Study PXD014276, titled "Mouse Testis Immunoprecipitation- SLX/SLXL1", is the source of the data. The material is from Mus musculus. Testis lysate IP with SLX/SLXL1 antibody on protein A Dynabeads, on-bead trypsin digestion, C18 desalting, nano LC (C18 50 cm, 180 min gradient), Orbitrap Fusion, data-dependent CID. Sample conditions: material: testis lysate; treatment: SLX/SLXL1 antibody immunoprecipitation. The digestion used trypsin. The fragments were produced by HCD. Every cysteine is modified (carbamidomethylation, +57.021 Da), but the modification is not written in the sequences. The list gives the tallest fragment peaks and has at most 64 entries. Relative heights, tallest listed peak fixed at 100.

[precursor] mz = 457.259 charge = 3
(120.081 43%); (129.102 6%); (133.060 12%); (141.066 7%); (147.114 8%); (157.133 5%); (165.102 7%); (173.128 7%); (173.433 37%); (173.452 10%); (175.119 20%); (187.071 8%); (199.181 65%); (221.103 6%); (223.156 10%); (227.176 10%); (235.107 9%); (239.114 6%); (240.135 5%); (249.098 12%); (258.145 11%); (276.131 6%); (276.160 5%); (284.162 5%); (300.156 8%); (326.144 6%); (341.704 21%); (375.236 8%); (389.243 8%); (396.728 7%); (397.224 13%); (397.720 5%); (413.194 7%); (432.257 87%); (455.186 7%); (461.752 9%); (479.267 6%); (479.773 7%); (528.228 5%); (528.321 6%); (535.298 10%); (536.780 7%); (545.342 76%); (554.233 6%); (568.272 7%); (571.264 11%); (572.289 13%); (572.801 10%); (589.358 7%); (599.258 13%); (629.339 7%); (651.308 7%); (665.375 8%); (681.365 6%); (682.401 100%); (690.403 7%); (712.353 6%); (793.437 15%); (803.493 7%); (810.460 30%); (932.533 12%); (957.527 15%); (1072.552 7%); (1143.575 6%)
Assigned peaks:
y1+ +R: 175.119
y3+ +SI: 375.236
y4+ +G: 432.257
y5+ +I: 545.342
y6+ +H: 682.401
y6++: 341.704
y7+ +Q: 810.460
y8+ +F: 957.527
y8++: 479.267
y9+ +D: 1072.552
y9++: 536.780
b2+ +LL: 227.176
y6-NH3+: 665.375
y7-NH3+: 793.437
y7-H2O++: 396.728
y7-NH3++: 397.224
a2+: 199.181
int AD: 187.071
int IGS-H2O: 240.135
int IGS: 258.145
int LAD: 300.156
int FQH: 413.194
F immonium: 120.081
ID: LLADFQHIGSIR (0.99)
Modified residues: none | Molecular formula: C62H100N18O17 | Calculated mass: 1368.7514 Da | Share of listed intensity explained: 62% | Source protein: Ly6/PLAUR domain-containing protein 4 (Lypd4, Q8BVP6) | Location: 198-209 | Taxon: Mus musculus
Apparently also in the isolation window: LSTHELTSLLEK/3 at m/z 457.59, with y1+ 147.114, y3+ 389.243, b5+ 568.272, y5+ 589.358, y6+ 690.403, y7+ 803.493, y8+ 932.533